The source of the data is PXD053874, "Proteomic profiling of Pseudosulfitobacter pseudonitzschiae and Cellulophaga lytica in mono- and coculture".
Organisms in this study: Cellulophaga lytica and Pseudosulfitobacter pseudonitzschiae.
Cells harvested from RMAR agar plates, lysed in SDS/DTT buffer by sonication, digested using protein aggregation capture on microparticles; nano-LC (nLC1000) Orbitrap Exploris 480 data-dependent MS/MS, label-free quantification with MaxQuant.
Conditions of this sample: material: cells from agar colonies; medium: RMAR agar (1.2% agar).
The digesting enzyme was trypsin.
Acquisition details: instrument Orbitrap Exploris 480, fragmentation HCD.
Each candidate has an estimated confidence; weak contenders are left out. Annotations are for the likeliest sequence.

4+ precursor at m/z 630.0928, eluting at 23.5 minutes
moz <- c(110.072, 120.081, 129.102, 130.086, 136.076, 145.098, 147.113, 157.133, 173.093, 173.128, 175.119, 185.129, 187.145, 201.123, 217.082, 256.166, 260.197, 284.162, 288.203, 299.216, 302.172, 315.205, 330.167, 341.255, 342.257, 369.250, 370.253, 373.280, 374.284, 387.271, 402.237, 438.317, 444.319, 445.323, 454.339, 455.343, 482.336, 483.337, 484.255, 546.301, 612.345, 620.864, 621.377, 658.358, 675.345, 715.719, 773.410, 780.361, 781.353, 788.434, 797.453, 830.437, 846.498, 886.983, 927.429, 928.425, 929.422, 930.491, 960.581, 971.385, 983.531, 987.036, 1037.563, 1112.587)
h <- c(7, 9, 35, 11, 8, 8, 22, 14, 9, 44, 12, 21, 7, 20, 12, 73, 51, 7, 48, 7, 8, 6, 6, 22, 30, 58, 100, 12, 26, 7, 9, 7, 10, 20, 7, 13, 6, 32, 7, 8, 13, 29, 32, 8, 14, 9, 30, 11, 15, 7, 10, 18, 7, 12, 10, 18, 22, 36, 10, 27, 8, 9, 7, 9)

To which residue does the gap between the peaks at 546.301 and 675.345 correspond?
Gap 129.044: glutamate (E), residue mass 129.043.

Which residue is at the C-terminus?
That is lysine (K).

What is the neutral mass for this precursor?
Evaluating 4 × (m/z − 1.00728) gives 2516.342 Da.

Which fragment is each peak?
| m/z | ion |
|---|---|
| 147.11 | y1 +K |
| 546.30 | y5 |
| 675.35 | y6 +E |
| 788.43 | y7 +I |
| 773.41 | y14++ |
| 830.44 | y15++ +N |
| 886.98 | y16++ +I |
| 930.49 | y17++ +S |
| 987.04 | y18++ +L |
| 658.36 | y18+++ |
| 1037.56 | y19++ +T |
| 715.72 | y20+++ +A |
| 201.12 | b2 +SL |
| 302.17 | b3 +T |
| 129.10 | y1-H2O |
| 130.09 | y1-NH3 |
| 284.16 | b3-H2O |
| 173.13 | a2 |
| 110.07 | immonium H |

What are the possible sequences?
SLTAATLSINPVHHTSVIEEGGRK 99%

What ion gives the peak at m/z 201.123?
That peak, m/z 201.123, is b2: the first 2 residues (SL), charge 1+.

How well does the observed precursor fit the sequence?
The calculated m/z equals 630.0910; accordingly, the error equals +2.9 ppm.

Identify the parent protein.
Peptidase S41 (Celly_0152, F0RGG2, Cellulophaga lytica), residues 202 to 225.